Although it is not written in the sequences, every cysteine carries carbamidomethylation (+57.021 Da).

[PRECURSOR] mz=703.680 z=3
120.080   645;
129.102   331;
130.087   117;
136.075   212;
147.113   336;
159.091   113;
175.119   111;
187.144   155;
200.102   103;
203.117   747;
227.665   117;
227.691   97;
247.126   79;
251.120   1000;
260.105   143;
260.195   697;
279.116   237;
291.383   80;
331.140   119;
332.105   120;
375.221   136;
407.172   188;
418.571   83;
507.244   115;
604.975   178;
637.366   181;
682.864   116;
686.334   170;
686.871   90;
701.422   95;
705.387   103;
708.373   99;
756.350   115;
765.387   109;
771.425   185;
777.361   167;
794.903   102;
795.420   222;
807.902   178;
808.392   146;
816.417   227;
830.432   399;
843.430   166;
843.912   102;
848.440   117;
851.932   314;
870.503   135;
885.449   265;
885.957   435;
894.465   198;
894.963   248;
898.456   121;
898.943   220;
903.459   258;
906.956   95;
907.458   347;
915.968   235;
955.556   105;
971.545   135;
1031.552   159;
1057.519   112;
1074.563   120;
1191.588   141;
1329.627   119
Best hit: FMQASEDLLK[Carbamyl]EHYVDLK (70%)
Assigned peaks:
* 251.120 = a2
* 260.195 = y2
* 120.080 = immonium F
* 907.458 = y15-NH3 2+
* 147.113 = y1
* 129.102 = y1-H2O
* 851.932 = y14 2+
* 885.449 = y7-H2O
* 903.459 = y7
* 279.116 = b2
* 915.968 = y15 2+
* 816.417 = y13 2+
* 136.075 = immonium Y
* 407.172 = b3
* 637.366 = y5
* 807.902 = y13-NH3 2+
* 843.430 = y14-NH3 2+
* 260.105 = MQ internal
* 375.221 = y3
* 1074.563 = y8
* 331.140 = MQA internal
* 130.087 = y1-NH3
* 1057.519 = y8-NH3
* 200.102 = QA internal
* 708.373 = y11 2+
* 906.956 = y15-H2O 2+

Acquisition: The biological source of the sample is Homo sapiens. Sample conditions: material: colon biopsy tissue; clinical group: severe ulcerative colitis; treatment: none (no infliximab history). Cleavage enzyme: trypsin. The instrument was Orbitrap Exploris 480, and the fragmentation method was HCD.